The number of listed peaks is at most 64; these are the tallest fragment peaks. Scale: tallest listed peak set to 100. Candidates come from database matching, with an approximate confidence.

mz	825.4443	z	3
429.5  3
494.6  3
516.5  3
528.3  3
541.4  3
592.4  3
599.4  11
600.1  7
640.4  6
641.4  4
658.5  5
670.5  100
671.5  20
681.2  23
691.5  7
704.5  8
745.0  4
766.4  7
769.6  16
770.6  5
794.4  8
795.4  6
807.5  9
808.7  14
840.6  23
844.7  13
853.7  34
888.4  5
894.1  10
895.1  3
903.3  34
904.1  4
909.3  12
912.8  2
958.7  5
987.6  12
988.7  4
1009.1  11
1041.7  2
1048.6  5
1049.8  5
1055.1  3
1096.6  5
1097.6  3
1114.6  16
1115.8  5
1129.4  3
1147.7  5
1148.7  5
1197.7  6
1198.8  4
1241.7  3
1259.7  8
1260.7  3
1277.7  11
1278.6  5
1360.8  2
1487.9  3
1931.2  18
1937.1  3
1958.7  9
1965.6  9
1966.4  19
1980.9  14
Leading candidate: ENTLTVN(deam)DLIYPLFAVPGNAIAK (prob. 95%)
Molecular formula: C114H180N26O35 | Monoisotopic mass: 2473.3104 Da | Error: +0.3 ppm | Matched intensity: 67% | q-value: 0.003 | Protein match: Delta-aminolevulinic acid dehydratase (hemB, P77969) | Residues: 22-44 | Species: Synechocystis sp. | Observed mass: 2473.311 Da
Peaks accounted for:
429.5  3 ?
494.6  3 y10^2+
516.5  3 y5
528.3  3 ?
541.4  3 b5-H2O
592.4  3 ?
599.4  11 y12^2+
600.1  7 ?
640.4  6 b6-H2O
641.4  4 ?
658.5  5 b6
670.5  100 y7
671.5  20 y7 13C
681.2  23 y13^2+
691.5  7 ?
704.5  8 ?
745.0  4 ?
766.4  7 ?
769.6  16 y8
770.6  5 y8 13C
794.4  8 ?
795.4  6 ?
807.5  9 ?
808.7  14 ?
840.6  23 y9
844.7  13 b15-H2O^2+
853.7  34 b15^2+
888.4  5 b8
894.1  10 b16-H2O^2+
895.1  3 ?
903.3  34 b16^2+
904.1  4 ?
909.3  12 y17^2+
912.8  2 ?
958.7  5 y18^2+
987.6  12 y10
988.7  4 y10 13C
1009.1  11 y19^2+
1041.7  2 ?
1048.6  5 ?
1049.8  5 ?
1055.1  3 ?
1096.6  5 b10-H2O
1097.6  3 ?
1114.6  16 b10
1115.8  5 ?
1129.4  3 ?
1147.7  5 ?
1148.7  5 ?
1197.7  6 y12
1198.8  4 y12 13C
1241.7  3 ?
1259.7  8 b11-H2O
1260.7  3 ?
1277.7  11 b11
1278.6  5 b11 13C
1360.8  2 y13
1487.9  3 b13
1931.2  18 ?
1937.1  3 ?
1958.7  9 ?
1965.6  9 ?
1966.4  19 ?
1980.9  14 ?

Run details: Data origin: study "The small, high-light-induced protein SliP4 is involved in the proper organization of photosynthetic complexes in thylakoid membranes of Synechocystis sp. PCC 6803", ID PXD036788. The sample analysed here came from Synechocystis sp. PCC 6803. enzyme=trypsin. Mass spectrometer used: LTQ Orbitrap Velos. Fragments were measured at unit resolution, so match them within 0.5 m/z.